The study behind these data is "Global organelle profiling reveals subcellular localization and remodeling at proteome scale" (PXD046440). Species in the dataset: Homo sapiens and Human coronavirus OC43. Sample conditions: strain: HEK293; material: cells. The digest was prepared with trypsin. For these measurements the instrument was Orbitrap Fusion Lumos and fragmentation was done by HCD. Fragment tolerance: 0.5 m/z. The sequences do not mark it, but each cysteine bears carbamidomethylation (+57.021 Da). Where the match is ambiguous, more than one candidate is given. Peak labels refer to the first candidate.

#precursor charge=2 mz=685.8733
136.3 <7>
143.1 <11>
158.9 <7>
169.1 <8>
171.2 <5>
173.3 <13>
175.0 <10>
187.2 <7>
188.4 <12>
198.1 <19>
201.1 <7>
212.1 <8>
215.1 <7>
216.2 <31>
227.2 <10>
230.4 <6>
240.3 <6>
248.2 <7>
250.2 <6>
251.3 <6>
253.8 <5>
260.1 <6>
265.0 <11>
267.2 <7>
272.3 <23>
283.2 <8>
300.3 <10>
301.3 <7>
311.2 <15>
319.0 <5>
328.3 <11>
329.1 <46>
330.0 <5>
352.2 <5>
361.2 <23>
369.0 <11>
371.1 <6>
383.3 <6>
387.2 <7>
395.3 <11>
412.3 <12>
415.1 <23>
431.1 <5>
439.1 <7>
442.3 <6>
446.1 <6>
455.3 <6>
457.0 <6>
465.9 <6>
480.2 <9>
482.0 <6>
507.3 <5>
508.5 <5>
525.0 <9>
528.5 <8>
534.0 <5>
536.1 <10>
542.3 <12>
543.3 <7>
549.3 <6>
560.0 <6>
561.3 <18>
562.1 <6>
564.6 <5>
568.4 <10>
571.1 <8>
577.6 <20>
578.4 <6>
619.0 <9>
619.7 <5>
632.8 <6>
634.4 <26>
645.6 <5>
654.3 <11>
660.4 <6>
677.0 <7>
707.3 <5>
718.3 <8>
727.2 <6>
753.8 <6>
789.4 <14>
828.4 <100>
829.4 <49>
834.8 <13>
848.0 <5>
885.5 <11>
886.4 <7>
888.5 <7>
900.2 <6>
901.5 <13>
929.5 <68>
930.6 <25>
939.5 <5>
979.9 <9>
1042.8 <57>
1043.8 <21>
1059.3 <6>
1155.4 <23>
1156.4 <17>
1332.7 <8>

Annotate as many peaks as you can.
175.0: y1 +R, 361.2: y2 +W, 561.3: y4 +AE, 660.4: y5 +V, 828.4: y7 +PA, 415.1: y7^2+, 929.5: y8 +T, 1042.8: y9 +L, 216.2: b2 +NT, 329.1: b3 +L, 442.3: b4 +L, 198.1: b2-18, 311.2: b3-18, 677.0: precursor-18^2+, 829.4: y7 13C, 930.6: y8 13C, 1043.8: y9 13C

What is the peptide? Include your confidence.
{"NTLLTPAVAEWR": 0.99}

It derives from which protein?
Isoform 2 of Rab11 family-interacting protein 2 (RAB11FIP2, Q7L804-2, Homo sapiens), residues 423 to 434.

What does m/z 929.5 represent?
m/z 929.5 is y8: the last 8 residues (TPAVAEWR), charge 1+.